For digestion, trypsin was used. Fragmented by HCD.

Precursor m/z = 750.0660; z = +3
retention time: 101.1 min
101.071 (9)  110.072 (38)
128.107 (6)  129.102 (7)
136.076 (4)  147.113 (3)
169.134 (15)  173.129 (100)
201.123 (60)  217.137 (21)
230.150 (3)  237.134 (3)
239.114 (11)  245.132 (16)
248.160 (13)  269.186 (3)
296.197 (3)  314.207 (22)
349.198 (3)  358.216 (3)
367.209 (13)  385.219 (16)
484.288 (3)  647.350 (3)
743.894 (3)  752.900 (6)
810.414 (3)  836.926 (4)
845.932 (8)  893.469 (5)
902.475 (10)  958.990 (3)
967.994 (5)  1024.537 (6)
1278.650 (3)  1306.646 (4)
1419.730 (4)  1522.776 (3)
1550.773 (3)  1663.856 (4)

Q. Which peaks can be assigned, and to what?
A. y1 +K (147.113), y2 +T (248.160), y3 +H (385.219), y4 +V (484.288), y5 +Y (647.350), y12^2 (752.900), y13^2 +D (810.414), y14^2 +A (845.932), y15^2 +L (902.475), y16^2 +M (967.994), y17^2 +L (1024.537), b2 +TV (201.123), b3 +L (314.207), y1-H2O (129.102), y2-H2O (230.150), y3-H2O (367.209), y12-H2O^2 (743.894), y14-H2O^2 (836.926), y15-H2O^2 (893.469), y16-H2O^2 (958.990), b3-H2O (296.197), a2 (173.129), int LM-CO (217.137), int VH (237.134), int HT (239.114), int LM (245.132), int LML (358.216), Imm-Q (101.071), Imm-H (110.072), Imm-Y (136.076)

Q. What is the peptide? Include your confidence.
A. TVLMLADQMISRIEYVHTK
Confidence in the match: very high, 99%
Close rivals: none close

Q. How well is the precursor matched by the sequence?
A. Error +0.3 ppm vs. calculated m/z 750.0658.

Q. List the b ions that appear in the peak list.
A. b2 and b3.

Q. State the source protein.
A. Casein kinase I isoform alpha (Csnk1a1, Q8BK63), residues 112 to 130.

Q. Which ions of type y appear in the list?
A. y1, y2, y3, y4, y5, y12, y13, y14, y15, y16 and y17.